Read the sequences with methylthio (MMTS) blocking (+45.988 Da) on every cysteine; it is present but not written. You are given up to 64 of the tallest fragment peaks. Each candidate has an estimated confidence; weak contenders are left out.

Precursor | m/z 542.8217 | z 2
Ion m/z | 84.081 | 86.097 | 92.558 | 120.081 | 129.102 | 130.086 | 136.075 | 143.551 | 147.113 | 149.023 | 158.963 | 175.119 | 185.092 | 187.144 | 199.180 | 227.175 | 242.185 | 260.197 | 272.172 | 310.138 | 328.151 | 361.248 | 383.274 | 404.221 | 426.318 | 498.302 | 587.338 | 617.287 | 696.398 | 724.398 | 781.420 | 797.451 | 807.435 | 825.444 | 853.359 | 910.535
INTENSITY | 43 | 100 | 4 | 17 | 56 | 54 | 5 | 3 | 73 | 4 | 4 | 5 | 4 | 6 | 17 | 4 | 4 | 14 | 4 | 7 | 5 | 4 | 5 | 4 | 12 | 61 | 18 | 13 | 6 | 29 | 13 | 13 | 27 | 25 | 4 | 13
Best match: LIRDPETIK
Reliability: 99%
Runners-up: -
Modified residues: none
Molecular formula: C48H85N13O15
Calculated monoisotopic mass: 1083.6288 Da
Mass error: +0.0 ppm
Matched intensity: 84%
Cleavages seen: 6 of 8
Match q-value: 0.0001
Residues the ladder does not order: P5-E6
Ions assigned: 86.097: immonium L/I; 147.113: y1; 498.302: b4; 129.102: y1-H2O; 130.086: y1-NH3; 84.081: immonium K-NH3; 724.398: b6; 807.435: b7-H2O; 825.444: b7; 587.338: y5; 199.180: a2; 260.197: y2; 797.451: a7; 310.138: int. PET-H2O; 696.398: a6; 328.151: int. PET; 383.274: b3; 227.175: b2; 361.248: y3; 404.221: b7-H2O^2; 242.185: y2-H2O

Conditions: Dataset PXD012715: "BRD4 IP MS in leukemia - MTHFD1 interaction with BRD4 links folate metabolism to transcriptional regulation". Sample species: Homo sapiens. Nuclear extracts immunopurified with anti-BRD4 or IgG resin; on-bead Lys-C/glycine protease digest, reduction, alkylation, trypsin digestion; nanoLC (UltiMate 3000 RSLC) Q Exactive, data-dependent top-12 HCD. Conditions of this sample: strain: MV4-11; material: nuclear extract of leukemia cells; treatment: anti-BRD4 pull-down; extract: BRD4 immunopurification, on-bead digest. Proteins were proteolysed with trypsin. Recorded with HCD fragmentation (instrument: Q Exactive).